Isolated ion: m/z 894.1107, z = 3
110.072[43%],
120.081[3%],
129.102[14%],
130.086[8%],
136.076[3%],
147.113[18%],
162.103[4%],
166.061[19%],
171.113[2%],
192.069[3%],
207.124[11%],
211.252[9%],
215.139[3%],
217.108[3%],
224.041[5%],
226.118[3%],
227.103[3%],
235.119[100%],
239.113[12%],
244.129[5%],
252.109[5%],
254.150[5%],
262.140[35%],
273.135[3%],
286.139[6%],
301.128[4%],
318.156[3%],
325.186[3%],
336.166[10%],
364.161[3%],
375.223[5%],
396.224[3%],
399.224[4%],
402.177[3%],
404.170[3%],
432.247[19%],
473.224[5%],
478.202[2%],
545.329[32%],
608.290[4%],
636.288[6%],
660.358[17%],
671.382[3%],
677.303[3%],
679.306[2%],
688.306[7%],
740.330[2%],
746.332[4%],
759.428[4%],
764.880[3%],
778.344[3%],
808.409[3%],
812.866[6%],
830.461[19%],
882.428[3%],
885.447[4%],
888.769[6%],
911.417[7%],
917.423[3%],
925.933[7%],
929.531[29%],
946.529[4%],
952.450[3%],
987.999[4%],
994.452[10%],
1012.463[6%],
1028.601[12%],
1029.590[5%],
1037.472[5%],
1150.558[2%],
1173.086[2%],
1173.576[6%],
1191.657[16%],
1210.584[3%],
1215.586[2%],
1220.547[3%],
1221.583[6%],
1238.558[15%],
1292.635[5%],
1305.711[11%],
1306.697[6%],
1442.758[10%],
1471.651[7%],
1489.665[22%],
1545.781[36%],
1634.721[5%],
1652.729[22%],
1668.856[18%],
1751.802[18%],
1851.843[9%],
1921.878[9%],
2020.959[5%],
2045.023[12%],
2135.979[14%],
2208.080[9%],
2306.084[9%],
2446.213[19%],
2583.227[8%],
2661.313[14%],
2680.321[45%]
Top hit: PHTHYAGFTPEHNYVVAVDLGIDK
Confidence: almost certain
Mods: none
Formula: C123H178N32O36
Calculated mass: 2679.3082 Da
Mass error: +0.8 ppm
Explained intensity: 80%
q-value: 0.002
Protein's organism: Bacillus subtilis
Residues the ladder does not order: A6-F8, P10-E11
Matched peaks: 110.072 is immonium H, 120.081 is immonium F, 129.102 is y1-H2O, 130.086 is y1-NH3, 136.076 is immonium Y, 147.113 is y1, 171.113 is VA internal, 207.124 is a2, 217.108 is b2-H2O, 227.103 is PE internal, 235.119 is b2, 239.113 is HT internal, 244.129 is y2-H2O, 252.109 is HN internal, 262.140 is y2, 273.135 is HY-CO internal, 286.139 is AVD internal, 301.128 is HY internal, 318.156 is b3-H2O, 336.166 is b3, 364.161 is PEH internal, 375.223 is y3, 399.224 is AVDL internal, 402.177 is THY internal, 432.247 is y4, 473.224 is b4, 478.202 is PEHN internal, 545.329 is y5, 608.290 is a5, 636.288 is b5, 660.358 is y6, 679.306 is b12-H2O^2, 688.306 is b12^2, 746.332 is b7-H2O, 759.428 is y7, 830.461 is y8, 885.447 is y16^2, 911.417 is b8, 917.423 is b16-NH3^2, 925.933 is b16^2, 929.531 is y9, 952.450 is b17-H2O^2, 994.452 is b9-H2O, 1012.463 is b9, 1028.601 is y10, 1173.086 is y21^2, 1191.657 is y11, 1220.547 is b11-H2O, 1238.558 is b11, 1305.711 is y12, 1442.758 is y13, 1471.651 is b13-H2O, 1489.665 is b13, 1634.721 is b14-H2O, 1652.729 is b14, 1668.856 is y15, 1751.802 is b15, 1921.878 is b17, 2020.959 is b18, 2045.023 is y19, 2135.979 is b19, 2208.080 is y20, 2306.084 is b21, 2446.213 is y22, 2583.227 is y23, 2680.321 is p

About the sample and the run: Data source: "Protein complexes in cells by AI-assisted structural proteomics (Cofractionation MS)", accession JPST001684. This sample is of Bacillus subtilis subsp. subtilis str. 168 origin. Conditions of this sample: strain: 168. Cleavage enzyme: trypsin. The mass spectrometer used for acquisition was Q Exactive.